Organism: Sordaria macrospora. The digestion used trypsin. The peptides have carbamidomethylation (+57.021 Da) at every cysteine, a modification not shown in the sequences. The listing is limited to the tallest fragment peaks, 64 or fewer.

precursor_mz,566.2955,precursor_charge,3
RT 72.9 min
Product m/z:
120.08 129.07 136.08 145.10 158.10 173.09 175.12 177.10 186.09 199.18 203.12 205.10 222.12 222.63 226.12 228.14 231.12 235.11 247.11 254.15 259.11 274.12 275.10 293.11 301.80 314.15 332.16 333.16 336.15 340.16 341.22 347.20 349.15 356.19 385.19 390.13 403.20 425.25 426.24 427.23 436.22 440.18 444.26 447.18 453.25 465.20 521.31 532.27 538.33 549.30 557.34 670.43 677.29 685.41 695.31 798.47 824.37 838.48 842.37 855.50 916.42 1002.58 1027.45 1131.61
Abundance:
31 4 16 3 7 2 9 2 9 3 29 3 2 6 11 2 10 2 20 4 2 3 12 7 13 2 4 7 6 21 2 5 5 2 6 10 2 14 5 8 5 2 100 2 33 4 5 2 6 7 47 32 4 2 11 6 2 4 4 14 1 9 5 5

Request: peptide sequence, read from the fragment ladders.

Precursor record: m/z 566.2955 | charge 3+ | neutral mass 1695.865 Da.

y ions, from the C-terminus, starting at water plus a proton (19.018):
y1 175.12: +156.10 = R
y3 347.20: +172.08 = maybe A + T; order not shown
y4 444.26: +97.06 = P
y5 557.34: +113.08 = L/I
y6 670.43: +113.09 = L/I
y8 855.50: +185.07 = maybe A + N, or G + Q; order not shown
y9 1002.58: +147.08 = F
y10 1131.61: +129.03 = E
What is left from the last y ion to MH+: 565.26 = residues not identified by this step

The b ions, taken from the N-terminus, build up from a proton (1.007):
b2 231.12: +230.11 = maybe M + V; order not shown
b3 332.16: +101.04 = T
b4 403.20: +71.04 = A
b6 695.31: +292.11 = maybe E + Y; order not shown
b7 842.37: +147.06 = F
b9 1027.45: +185.08 = maybe A + N, or G + Q; order not shown

Given the precursor mass, the b ion at 403.20 and the y ion at 1131.61 break bonds that are 163.07 apart: Y

These singly charged ions give only part of the sequence: [gap 230.11]TAYEF[gap 185.08]LLP[gap 172.08]R. L is written for L/I.

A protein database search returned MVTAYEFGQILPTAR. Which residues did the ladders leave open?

The gap of 230.11 is MV, calculated 230.109.
The gap of 185.08 is GQ, calculated 185.080.
The gap of 172.08 is TA, calculated 172.085.
The peptide's calculated mass is 1695.865 Da.

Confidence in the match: 99%
Fragment ions: 136.08 is imm Y; 145.10 is internal-TA-CO; 173.09 is internal-TA; 175.12 is y1; 177.10 is internal-FG-CO; 186.09 is internal-GQ; 203.12 is a2; 205.10 is internal-FG; 222.63 is y4++; 231.12 is b2; 235.11 is internal-AY; 275.10 is internal-YE-H2O; 293.11 is internal-YE; 314.15 is b3-H2O; 332.16 is b3; 333.16 is internal-FGQ; 336.15 is internal-TAY; 347.20 is y3; 385.19 is b4-H2O; 403.20 is b4; 426.24 is y4-H2O; 427.23 is y4-NH3; 440.18 is internal-YEF; 444.26 is y4; 465.20 is internal-TAYE; 557.34 is y5; 670.43 is y6; 677.29 is b6-H2O; 695.31 is b6; 824.37 is b7-H2O; 838.48 is y8-NH3; 842.37 is b7; 855.50 is y8; 1002.58 is y9; 1027.45 is b9; 1131.61 is y10